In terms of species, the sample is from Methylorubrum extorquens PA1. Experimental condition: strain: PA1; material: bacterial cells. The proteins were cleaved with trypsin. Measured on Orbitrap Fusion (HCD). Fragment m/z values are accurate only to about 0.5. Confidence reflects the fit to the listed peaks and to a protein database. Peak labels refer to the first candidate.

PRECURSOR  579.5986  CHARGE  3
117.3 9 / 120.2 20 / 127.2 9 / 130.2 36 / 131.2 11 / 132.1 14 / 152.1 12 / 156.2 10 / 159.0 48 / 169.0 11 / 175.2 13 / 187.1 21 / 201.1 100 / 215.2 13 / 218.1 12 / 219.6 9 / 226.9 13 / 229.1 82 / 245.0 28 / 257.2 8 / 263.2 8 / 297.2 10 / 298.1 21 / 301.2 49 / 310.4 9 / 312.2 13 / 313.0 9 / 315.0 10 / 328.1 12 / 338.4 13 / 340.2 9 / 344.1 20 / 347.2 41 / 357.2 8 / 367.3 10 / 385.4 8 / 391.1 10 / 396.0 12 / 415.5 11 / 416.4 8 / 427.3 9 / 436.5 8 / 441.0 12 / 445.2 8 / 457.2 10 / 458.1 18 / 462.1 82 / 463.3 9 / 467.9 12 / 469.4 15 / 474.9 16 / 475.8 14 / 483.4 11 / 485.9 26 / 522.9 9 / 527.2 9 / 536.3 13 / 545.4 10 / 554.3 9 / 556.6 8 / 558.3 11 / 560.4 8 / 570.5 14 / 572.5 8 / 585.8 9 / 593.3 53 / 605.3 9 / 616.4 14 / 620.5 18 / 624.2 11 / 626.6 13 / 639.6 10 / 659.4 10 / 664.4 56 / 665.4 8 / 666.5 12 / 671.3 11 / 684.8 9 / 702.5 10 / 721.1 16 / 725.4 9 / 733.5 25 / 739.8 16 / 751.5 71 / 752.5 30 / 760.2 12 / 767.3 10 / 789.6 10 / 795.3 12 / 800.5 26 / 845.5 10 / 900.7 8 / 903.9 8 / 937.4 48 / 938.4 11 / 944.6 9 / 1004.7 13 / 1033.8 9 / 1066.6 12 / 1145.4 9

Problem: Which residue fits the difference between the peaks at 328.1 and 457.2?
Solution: Observed 129.1, residue mass 129.0, matched to glutamate (E).

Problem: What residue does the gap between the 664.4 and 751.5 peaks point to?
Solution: The distance between the peaks is 87.1, which fits the residue mass of serine (S), 87.0.

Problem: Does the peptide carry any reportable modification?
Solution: No, none to report.

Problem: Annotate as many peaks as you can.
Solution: 159.0 is imm. W | 175.2 is y1+ | 201.1 is a2+ | 229.1 is b2+ | 328.1 is b3+ | 347.2 is y3+ | 445.2 is y4-NH3+ | 457.2 is b4+ | 462.1 is y4+ | 463.3 is y4+ M+1 | 469.4 is y8++ | 554.3 is b5-H2O+ | 593.3 is y5+ | 664.4 is y6+ | 665.4 is y6+ M+1 | 671.3 is b6+ | 751.5 is y7+ | 752.5 is y7+ M+1 | 800.5 is b7+ | 937.4 is y8+ | 938.4 is y8+ M+1 | 1066.6 is y9+

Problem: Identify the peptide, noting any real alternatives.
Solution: DLVEDVEWSAMDATR (prob. 99%)

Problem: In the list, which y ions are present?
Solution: y1, y3, y4, y5, y6, y7, y8 and y9.

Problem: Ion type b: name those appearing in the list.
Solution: b2, b3, b4, b6 and b7.

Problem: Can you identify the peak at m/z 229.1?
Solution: Peak m/z 229.1 -> b2+: the first 2 residues (DL), charge 1+.